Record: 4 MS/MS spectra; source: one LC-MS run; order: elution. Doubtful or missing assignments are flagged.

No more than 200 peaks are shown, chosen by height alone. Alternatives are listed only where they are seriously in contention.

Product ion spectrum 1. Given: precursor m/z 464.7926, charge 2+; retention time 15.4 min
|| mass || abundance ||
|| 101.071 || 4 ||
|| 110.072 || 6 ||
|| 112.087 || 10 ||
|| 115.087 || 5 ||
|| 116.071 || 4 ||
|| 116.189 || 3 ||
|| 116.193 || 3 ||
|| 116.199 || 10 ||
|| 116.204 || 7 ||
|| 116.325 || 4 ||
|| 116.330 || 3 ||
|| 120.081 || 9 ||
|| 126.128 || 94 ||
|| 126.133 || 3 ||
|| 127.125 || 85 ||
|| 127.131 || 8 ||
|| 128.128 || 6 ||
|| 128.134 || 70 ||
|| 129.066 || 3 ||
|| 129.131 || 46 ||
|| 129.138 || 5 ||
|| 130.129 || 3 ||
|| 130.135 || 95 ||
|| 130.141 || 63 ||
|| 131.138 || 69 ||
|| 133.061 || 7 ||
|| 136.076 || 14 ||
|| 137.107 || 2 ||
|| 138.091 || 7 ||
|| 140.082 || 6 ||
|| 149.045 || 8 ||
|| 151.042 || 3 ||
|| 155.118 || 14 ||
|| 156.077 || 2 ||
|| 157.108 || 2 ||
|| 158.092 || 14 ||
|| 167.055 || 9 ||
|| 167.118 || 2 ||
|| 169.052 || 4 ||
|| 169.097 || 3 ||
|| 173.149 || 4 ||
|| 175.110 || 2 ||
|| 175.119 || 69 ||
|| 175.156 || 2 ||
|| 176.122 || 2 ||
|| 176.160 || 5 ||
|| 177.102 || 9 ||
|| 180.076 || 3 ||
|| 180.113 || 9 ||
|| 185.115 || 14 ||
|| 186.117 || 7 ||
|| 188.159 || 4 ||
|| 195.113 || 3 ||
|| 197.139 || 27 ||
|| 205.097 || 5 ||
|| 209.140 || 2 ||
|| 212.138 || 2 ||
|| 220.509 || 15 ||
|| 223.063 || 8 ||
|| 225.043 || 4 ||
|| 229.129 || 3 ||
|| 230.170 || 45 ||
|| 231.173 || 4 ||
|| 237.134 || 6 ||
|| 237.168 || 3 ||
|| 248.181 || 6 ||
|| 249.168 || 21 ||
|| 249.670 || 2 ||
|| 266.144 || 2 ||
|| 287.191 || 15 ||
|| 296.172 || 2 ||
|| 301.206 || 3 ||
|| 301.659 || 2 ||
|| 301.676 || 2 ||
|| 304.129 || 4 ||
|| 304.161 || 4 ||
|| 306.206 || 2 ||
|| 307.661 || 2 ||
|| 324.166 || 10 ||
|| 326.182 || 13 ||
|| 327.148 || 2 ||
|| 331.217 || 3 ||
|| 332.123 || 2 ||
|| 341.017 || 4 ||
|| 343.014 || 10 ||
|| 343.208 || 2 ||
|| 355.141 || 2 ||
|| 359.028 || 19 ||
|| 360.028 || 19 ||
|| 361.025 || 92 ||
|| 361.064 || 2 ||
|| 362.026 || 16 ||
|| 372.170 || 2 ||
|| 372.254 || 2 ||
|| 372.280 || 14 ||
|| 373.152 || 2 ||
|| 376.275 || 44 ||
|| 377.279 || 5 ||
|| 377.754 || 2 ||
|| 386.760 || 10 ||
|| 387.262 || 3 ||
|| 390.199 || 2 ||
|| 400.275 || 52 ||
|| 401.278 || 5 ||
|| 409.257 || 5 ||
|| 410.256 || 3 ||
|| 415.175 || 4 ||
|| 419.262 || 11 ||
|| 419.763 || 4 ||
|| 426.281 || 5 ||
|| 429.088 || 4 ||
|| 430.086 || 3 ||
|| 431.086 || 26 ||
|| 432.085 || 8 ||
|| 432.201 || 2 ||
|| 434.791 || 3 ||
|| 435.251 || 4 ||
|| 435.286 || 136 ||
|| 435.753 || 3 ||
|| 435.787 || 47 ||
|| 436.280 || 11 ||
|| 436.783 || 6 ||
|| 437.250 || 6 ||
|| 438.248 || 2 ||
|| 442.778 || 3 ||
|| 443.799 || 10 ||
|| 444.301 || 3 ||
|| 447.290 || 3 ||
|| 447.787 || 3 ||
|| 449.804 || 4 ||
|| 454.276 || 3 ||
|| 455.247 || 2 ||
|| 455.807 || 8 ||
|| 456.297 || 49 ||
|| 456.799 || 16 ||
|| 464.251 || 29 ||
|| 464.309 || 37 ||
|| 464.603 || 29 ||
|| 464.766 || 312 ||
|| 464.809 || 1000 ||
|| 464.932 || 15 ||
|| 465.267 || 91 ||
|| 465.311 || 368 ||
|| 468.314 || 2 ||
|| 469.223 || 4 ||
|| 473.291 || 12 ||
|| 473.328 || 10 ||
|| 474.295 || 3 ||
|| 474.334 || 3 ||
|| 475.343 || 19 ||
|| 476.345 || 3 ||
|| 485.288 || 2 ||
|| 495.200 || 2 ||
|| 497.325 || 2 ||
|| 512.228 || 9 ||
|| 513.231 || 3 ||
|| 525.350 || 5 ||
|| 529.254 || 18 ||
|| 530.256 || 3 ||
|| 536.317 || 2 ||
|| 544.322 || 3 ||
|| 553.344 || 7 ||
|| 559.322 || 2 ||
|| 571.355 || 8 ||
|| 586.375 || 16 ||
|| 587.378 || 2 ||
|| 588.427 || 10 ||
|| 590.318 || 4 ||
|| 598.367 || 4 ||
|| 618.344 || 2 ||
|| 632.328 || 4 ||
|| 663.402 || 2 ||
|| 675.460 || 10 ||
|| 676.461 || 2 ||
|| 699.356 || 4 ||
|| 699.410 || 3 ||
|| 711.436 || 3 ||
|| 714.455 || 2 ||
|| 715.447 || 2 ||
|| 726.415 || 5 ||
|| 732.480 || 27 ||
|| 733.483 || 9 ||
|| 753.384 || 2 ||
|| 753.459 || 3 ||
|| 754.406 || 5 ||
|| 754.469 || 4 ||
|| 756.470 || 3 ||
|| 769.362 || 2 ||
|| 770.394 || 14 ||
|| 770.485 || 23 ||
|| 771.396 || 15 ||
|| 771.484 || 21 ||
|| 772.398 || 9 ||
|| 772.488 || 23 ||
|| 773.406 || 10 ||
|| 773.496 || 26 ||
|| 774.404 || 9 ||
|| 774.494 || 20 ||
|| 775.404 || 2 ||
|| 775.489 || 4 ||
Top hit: (+229.16)-TAAIPAR
Conf.: likely
Assigned peaks: 112.087 R-NH3 immonium, 126.128 reporter, 126.133 reporter, 127.125 reporter, 127.131 reporter, 128.128 reporter, 128.134 reporter, 129.131 reporter, 129.138 reporter, 130.129 reporter, 130.135 reporter, 130.141 reporter, 131.138 reporter, 157.108 y1-H2O, 158.092 y1-NH3, 175.119 y1, 176.122 y1 M+1, 229.129 y2-NH3, 230.170 tag ion, 231.173 tag ion M+1, 326.182 y3-NH3, 331.217 b1, 343.208 y3, 456.297 y4, 473.291 b3, 474.295 b3 M+1, 586.375 b4, 587.378 b4 M+1, 598.367 y6, 754.469 b6

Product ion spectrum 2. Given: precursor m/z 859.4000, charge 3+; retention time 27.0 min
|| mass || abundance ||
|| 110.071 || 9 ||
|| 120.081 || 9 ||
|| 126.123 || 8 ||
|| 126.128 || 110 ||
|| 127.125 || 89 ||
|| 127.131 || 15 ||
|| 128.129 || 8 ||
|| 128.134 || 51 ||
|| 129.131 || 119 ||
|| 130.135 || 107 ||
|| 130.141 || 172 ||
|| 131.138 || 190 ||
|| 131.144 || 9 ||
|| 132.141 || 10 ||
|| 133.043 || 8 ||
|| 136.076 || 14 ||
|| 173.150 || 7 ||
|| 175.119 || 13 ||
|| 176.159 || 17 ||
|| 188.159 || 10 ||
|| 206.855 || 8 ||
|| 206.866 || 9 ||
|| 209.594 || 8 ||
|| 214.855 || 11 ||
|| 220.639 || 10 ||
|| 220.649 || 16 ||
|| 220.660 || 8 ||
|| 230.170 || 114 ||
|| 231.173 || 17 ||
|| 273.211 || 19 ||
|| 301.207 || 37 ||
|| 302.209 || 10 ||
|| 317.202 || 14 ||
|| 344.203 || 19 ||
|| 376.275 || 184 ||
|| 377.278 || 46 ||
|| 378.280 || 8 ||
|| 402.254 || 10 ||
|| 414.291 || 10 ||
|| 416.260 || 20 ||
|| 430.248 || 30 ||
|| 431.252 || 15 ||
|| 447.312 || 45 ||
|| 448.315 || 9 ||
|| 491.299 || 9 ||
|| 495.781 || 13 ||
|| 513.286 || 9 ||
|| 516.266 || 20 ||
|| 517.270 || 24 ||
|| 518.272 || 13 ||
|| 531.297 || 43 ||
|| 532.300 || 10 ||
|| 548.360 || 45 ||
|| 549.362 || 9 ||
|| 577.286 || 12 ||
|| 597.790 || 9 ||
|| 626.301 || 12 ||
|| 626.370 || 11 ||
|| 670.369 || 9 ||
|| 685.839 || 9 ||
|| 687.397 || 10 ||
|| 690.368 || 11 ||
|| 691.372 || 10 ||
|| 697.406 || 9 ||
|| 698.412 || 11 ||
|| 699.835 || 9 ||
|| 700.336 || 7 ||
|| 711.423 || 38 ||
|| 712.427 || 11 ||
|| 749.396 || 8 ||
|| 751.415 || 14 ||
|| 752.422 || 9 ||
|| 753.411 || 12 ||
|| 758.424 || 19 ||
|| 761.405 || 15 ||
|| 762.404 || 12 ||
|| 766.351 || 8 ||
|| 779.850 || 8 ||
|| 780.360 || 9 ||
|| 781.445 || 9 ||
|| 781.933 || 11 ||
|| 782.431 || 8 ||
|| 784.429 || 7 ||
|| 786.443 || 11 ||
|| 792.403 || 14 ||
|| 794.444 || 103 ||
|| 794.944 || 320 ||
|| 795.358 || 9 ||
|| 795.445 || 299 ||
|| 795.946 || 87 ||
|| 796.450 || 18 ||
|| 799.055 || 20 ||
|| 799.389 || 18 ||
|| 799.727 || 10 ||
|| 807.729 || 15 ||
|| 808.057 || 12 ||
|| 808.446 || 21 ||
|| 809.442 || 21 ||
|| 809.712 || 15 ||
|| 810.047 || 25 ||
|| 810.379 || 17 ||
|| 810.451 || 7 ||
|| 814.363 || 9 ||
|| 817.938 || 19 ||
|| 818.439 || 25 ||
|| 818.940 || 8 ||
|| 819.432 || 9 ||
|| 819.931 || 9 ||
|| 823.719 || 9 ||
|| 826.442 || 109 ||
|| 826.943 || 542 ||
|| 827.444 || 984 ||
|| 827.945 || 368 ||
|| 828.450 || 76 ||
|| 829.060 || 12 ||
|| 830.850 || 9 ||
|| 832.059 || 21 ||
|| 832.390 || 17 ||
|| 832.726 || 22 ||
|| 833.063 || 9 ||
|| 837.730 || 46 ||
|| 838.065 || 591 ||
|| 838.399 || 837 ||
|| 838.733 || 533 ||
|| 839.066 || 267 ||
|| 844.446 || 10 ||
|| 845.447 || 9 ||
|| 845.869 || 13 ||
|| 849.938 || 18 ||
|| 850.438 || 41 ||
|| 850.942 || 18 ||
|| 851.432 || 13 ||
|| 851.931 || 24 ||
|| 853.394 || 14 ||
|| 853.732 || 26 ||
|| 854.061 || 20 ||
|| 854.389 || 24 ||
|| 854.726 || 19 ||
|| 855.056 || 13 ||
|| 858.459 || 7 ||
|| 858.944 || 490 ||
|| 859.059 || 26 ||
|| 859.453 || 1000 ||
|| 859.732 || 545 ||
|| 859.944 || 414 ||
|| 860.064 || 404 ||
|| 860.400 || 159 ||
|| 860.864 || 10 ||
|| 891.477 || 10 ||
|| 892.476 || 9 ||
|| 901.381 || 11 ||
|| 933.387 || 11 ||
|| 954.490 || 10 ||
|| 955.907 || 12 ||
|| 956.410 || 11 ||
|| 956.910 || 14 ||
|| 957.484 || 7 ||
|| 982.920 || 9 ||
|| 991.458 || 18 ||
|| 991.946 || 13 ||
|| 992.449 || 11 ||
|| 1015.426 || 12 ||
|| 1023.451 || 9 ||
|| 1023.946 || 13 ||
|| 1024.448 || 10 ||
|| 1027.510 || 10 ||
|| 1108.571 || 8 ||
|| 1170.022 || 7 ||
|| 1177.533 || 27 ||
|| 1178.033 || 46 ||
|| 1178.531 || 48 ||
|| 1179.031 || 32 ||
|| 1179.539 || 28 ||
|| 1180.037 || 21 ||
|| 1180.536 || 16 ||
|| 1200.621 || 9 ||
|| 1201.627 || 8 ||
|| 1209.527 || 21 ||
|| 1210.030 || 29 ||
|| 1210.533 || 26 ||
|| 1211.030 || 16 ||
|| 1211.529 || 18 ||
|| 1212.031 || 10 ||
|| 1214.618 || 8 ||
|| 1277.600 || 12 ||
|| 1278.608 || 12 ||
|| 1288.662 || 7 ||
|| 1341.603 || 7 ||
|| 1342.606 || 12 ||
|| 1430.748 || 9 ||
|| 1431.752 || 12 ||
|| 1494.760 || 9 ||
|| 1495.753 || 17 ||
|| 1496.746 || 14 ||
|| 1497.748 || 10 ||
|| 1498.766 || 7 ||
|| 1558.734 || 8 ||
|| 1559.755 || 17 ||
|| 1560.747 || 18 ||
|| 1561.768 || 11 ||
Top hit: (+229.16)-SVDRPYC(+57.02)SGFC(+57.02)C(+57.02)M(+15.99)YTAK(+229.16)
Conf.: probable
Error: +1.9 ppm
Assigned peaks: 120.081 F immonium, 126.123 reporter, 126.128 reporter, 127.125 reporter, 127.131 reporter, 128.129 reporter, 128.134 reporter, 129.131 reporter, 130.135 reporter, 130.141 reporter, 131.138 reporter, 131.144 reporter, 132.141 reporter M+1, 133.043 C(cam) immonium, 136.076 Y immonium, 230.170 tag ion, 231.173 tag ion M+1, 317.202 b1, 344.203 b4^2+, 376.275 y1, 377.278 y1 M+1, 378.280 y1 M+2, 447.312 y2, 448.315 y2 M+1, 513.286 b3-H2O, 531.297 b3, 532.300 b3 M+1, 548.360 y3, 549.362 y3 M+1, 597.790 b8^2+, 626.301 b9^2+, 670.369 b4-NH3, 687.397 b4, 699.835 b10^2+, 700.336 b10^2+ M+1, 711.423 y4, 712.427 y4 M+1, 779.850 b11^2+, 838.065 p-CH4SO^3+, 838.399 p-CH4SO^3+ M+1, 838.733 p-CH4SO^3+ M+2, 839.066 p-CH4SO^3+ M+3, 853.394 p-H2O^3+, 853.732 p-H2O^3+ M+1, 854.061 p-H2O^3+ M+2, 854.389 p-H2O^3+ M+3, 933.387 b13^2+, 954.490 y6-CH4SO, 1023.451 y14^2+, 1023.946 y14^2+ M+1, 1024.448 y14^2+ M+2

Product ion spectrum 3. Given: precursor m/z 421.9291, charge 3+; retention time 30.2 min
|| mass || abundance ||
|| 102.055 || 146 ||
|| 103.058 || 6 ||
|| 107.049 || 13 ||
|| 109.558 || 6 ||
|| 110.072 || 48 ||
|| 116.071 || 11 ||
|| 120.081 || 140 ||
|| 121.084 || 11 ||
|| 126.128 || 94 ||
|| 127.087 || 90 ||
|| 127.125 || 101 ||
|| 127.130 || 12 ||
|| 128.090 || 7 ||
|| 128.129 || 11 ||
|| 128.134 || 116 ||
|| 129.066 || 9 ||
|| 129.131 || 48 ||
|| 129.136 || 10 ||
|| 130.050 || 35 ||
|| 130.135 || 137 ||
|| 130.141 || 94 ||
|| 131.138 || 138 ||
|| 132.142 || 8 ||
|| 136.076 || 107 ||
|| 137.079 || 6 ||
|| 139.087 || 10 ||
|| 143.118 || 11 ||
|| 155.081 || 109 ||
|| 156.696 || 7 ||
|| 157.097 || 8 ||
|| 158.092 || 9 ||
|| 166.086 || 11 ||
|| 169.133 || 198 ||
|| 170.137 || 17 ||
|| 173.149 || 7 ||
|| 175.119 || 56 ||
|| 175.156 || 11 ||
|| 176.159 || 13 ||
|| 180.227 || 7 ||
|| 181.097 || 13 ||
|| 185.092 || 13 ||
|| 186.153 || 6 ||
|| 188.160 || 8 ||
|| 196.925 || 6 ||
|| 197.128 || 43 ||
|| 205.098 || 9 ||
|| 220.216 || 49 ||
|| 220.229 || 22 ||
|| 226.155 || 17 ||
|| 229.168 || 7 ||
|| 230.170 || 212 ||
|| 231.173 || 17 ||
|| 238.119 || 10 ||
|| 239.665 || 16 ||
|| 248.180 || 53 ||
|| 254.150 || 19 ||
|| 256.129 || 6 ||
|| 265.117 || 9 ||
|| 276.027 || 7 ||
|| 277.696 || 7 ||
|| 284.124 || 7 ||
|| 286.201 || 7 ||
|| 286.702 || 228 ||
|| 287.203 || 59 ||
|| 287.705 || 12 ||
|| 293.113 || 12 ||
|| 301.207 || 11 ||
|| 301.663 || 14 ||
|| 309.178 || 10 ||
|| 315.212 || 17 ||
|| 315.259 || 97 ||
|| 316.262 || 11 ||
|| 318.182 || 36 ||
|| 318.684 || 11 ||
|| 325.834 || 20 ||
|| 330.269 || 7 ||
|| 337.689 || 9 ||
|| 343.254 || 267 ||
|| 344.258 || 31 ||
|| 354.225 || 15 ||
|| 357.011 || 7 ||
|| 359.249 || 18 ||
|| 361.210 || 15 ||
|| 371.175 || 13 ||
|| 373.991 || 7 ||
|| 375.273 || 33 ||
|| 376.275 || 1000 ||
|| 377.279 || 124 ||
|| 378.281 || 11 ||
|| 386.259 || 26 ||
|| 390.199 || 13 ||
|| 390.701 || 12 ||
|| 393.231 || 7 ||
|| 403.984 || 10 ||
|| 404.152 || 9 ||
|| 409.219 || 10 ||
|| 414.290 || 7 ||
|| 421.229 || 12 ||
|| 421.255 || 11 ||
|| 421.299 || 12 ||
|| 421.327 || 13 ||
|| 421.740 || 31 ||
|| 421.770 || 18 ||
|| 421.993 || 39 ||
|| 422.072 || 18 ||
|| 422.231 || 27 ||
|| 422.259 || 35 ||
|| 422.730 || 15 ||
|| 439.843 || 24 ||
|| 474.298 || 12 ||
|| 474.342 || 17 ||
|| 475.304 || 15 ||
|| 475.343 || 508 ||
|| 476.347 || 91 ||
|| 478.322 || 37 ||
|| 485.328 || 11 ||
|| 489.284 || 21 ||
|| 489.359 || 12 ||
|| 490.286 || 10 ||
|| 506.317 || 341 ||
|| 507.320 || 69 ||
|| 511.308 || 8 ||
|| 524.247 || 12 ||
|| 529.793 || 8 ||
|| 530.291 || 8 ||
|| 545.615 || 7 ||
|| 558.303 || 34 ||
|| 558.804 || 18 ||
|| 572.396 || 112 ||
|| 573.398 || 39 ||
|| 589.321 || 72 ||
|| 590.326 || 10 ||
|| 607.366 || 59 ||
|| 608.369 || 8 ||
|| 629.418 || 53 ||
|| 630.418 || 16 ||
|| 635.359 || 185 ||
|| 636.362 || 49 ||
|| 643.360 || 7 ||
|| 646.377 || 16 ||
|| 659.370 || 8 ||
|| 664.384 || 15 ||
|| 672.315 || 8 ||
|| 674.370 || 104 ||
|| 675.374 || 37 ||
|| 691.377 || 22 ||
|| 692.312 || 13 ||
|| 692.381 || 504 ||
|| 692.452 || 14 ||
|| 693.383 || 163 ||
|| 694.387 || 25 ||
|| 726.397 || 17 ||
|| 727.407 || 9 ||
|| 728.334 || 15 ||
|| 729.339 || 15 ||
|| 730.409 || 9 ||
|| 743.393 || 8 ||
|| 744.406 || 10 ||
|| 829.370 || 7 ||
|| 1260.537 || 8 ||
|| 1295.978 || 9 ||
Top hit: (+229.16)-IYEGPVK(+229.16)
Conf.: confident
Error: +1.1 ppm
Assigned peaks: 102.055 E immonium, 103.058 E immonium M+1, 126.128 reporter, 127.087 int(GP-CO), 127.125 reporter, 127.130 reporter, 128.090 int(GP-CO) M+1, 128.129 reporter, 128.134 reporter, 129.131 reporter, 129.136 reporter, 130.135 reporter, 130.141 reporter, 131.138 reporter, 132.142 reporter M+1, 136.076 Y immonium, 137.079 Y immonium M+1, 155.081 int(GP), 169.133 int(PV-CO), 170.137 int(PV-CO) M+1, 197.128 int(PV), 230.170 tag ion, 231.173 tag ion M+1, 254.150 int(GPV), 265.117 int(YE-CO), 284.124 int(EGP), 286.702 y3^2+, 287.203 y3^2+ M+1, 287.705 y3^2+ M+2, 293.113 int(YE), 315.212 y4^2+, 315.259 a1, 316.262 a1 M+1, 343.254 b1, 344.258 b1 M+1, 359.249 y1-NH3, 376.275 y1, 377.279 y1 M+1, 378.281 y1 M+2, 475.343 y2, 476.347 y2 M+1, 478.322 a2, 506.317 b2, 507.320 b2 M+1, 572.396 y3, 573.398 y3 M+1, 607.366 a3, 608.369 a3 M+1, 629.418 y4, 630.418 y4 M+1, 635.359 b3, 636.362 b3 M+1, 664.384 a4, 674.370 b4-H2O, 675.374 b4-H2O M+1, 692.381 b4, 693.383 b4 M+1, 694.387 b4 M+2

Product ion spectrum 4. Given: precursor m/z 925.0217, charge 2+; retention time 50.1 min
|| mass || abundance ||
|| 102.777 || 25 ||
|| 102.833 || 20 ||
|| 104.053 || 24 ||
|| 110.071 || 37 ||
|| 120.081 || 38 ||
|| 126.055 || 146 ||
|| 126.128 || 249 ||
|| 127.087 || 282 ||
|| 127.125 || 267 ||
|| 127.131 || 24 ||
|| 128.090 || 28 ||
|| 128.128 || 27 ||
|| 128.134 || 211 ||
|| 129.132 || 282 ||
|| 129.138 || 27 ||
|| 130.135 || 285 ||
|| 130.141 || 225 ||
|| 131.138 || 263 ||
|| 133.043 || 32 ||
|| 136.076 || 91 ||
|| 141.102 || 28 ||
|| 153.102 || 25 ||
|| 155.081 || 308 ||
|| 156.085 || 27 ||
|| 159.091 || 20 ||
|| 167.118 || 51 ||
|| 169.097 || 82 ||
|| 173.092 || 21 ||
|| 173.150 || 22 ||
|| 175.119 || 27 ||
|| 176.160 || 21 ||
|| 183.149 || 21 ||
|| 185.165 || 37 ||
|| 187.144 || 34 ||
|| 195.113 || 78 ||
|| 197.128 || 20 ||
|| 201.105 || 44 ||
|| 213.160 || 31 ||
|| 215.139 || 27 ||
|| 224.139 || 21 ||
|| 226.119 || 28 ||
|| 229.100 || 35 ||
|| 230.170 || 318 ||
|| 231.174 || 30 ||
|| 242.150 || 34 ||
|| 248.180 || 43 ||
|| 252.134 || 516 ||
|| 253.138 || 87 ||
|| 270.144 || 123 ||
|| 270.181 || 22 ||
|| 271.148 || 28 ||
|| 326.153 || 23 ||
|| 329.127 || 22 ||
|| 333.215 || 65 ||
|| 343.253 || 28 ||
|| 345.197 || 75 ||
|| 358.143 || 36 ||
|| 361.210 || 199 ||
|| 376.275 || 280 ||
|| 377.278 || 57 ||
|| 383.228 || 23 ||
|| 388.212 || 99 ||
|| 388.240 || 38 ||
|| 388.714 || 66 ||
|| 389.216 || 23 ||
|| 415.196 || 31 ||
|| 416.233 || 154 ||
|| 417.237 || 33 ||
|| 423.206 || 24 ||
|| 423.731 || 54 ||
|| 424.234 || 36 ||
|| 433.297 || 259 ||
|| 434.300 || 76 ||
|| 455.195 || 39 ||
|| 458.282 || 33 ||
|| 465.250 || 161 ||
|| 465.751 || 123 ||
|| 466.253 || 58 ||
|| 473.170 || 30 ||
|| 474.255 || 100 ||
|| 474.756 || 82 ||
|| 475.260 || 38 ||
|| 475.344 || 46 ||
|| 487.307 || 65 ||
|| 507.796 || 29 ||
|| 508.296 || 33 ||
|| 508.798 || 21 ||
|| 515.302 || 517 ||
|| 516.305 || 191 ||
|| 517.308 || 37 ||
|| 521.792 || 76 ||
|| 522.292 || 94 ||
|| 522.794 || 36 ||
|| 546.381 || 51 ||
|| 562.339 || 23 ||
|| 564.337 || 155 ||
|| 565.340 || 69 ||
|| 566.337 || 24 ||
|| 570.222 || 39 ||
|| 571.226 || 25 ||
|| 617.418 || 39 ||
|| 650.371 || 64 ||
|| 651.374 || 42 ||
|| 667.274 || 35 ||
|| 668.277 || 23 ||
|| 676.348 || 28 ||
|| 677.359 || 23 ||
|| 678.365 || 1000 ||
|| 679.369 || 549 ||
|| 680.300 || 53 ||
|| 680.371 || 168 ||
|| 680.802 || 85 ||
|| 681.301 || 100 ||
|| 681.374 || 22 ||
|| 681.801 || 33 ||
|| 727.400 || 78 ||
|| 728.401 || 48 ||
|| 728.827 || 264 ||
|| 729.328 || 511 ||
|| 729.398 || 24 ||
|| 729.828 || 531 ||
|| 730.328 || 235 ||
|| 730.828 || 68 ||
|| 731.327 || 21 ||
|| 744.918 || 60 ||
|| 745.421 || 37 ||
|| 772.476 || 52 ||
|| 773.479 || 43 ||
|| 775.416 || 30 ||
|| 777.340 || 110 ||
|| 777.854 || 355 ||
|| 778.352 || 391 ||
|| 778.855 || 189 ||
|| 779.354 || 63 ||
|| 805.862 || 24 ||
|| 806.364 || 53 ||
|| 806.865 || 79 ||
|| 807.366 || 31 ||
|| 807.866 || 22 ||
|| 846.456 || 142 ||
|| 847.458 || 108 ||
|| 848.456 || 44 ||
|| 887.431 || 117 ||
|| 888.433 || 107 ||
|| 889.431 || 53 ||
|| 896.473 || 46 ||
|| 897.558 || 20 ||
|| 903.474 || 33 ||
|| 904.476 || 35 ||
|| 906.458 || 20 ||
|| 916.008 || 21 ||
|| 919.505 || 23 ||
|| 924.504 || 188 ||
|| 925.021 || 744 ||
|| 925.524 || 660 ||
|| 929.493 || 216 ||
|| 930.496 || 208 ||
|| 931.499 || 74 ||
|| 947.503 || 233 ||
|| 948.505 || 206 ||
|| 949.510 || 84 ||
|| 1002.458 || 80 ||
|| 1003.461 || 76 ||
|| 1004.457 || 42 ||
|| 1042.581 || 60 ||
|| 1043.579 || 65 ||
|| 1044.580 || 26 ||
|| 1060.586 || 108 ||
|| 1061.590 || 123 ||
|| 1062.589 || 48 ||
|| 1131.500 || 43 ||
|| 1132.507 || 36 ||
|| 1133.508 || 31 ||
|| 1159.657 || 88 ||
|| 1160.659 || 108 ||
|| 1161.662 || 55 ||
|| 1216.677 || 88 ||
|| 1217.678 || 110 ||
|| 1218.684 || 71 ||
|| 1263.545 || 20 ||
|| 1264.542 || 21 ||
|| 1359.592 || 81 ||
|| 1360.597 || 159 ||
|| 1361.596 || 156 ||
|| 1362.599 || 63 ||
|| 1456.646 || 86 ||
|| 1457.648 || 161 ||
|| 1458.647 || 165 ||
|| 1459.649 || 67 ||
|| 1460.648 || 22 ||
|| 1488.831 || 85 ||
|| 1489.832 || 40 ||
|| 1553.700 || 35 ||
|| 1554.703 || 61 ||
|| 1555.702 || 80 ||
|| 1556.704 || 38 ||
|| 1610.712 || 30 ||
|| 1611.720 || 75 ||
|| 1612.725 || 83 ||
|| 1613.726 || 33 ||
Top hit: (+229.16)-MPGMSGSELLAAVK(+229.16)
Conf.: probable
Error: +1.8 ppm
Assigned peaks: 104.053 M immonium, 126.128 reporter, 127.125 reporter, 127.131 reporter, 128.128 reporter, 128.134 reporter, 129.132 reporter, 129.138 reporter, 130.135 reporter, 130.141 reporter, 131.138 reporter, 230.170 tag ion, 231.174 tag ion M+1, 333.215 a1, 361.210 b1, 376.275 y1, 377.278 y1 M+1, 475.344 y2, 546.381 y3, 617.418 y4, 744.918 y13^2+, 745.421 y13^2+ M+1, 916.008 p-H2O^2+, 925.021 p^2+, 925.524 p^2+ M+1, 1488.831 y13, 1489.832 y13 M+1

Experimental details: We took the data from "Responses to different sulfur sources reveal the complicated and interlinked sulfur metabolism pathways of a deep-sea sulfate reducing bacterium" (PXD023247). Source organism: Oceanidesulfovibrio marinus. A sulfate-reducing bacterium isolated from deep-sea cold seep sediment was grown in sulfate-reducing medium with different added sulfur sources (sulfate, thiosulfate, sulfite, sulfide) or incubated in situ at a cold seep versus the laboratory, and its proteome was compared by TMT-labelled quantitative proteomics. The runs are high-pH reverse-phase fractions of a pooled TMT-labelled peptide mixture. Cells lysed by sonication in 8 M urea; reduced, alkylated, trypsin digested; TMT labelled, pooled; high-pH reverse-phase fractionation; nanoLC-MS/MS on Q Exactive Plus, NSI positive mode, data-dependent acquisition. Recorded for this sample: run type: fraction series; strain: CS1; material: cells. The peptides result from digestion with trypsin. Acquired on Q Exactive Plus with HCD.